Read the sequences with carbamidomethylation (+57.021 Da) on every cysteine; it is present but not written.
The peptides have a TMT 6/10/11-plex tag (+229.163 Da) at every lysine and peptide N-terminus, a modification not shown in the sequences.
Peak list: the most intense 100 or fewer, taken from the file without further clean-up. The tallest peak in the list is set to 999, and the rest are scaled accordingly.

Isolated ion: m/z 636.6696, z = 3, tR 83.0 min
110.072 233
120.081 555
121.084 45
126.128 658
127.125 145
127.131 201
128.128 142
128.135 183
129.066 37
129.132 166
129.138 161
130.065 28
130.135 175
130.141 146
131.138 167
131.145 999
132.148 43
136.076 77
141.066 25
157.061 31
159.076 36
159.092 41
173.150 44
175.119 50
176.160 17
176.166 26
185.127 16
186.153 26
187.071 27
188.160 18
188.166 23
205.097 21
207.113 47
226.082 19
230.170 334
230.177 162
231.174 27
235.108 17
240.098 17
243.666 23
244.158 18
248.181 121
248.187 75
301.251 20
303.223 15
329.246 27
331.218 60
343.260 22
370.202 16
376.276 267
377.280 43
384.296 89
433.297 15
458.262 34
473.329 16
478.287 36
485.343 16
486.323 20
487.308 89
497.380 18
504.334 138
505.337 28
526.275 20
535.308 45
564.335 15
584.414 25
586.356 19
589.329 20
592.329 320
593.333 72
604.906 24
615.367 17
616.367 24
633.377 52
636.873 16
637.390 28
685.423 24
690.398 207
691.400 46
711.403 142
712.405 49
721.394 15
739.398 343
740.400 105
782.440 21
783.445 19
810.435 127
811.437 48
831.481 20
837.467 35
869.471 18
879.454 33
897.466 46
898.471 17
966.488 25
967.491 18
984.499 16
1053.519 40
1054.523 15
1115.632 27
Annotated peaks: y1 +K (376.28), y2 +Q (504.33), y3 +E (633.38), y4 +G (690.40), y5 +F (837.47), b1 +T (331.22), b2 +F (478.29), b3 +G (535.31), b4 +G (592.33), b5 +F (739.40), b6 +A (810.44), b7 +S (897.47), b8 +S (984.50), y2-H2O (486.32), y2-NH3 (487.31), y2-NH3++ (244.16), y3-H2O (615.37), b5-H2O (721.39), b7-H2O (879.45), b8-H2O (966.49), b9-H2O (1053.52), a1 (303.22), a4 (564.34), a5 (711.40), a6 (782.44), a7 (869.47), internal-AS-H2O (141.07), internal-AS (159.08), internal-GE (187.07), internal-FG (205.10), internal-SF-CO (207.11), internal-SF (235.11), imm F (120.08), intact tag (230.17), reporter (126.13), reporter (127.13), reporter (127.13), reporter (128.13), reporter (128.14), reporter (129.13), reporter (129.14), reporter (130.14), reporter (130.14), reporter (131.14), reporter (131.15), imm F isotope (121.08), reporter isotope (132.15), intact tag isotope (231.17), y1 isotope (377.28), y2 isotope (505.34), b4 isotope (593.33), y4 isotope (691.40), a5 isotope (712.41), b5 isotope (740.40), a6 isotope (783.45), b6 isotope (811.44), b7 isotope (898.47), b8-H2O isotope (967.49), b9-H2O isotope (1054.52)
Call: TFGGFASSSFGEQK
Estimated confidence: very high, 99%
Other candidates: none
PTMs: only the fixed ones
Formula: C81[13C]8H132N18[15N]2O26
Matched intensity: 81%
Bonds covered: 13 of 13
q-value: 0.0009
Species: Homo sapiens
Residues the ladder does not order: none

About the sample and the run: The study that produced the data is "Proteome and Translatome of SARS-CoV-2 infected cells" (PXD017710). Sample organism: Homo sapiens. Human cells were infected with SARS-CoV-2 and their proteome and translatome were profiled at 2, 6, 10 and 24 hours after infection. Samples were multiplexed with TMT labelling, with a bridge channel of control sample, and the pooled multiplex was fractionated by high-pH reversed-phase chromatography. Sample conditions: run type: fraction series; material: cells; fraction: 6. Peptides were generated by digestion with trypsin. The peptide ions were fragmented by HCD; the mass spectrometer was Q Exactive HF.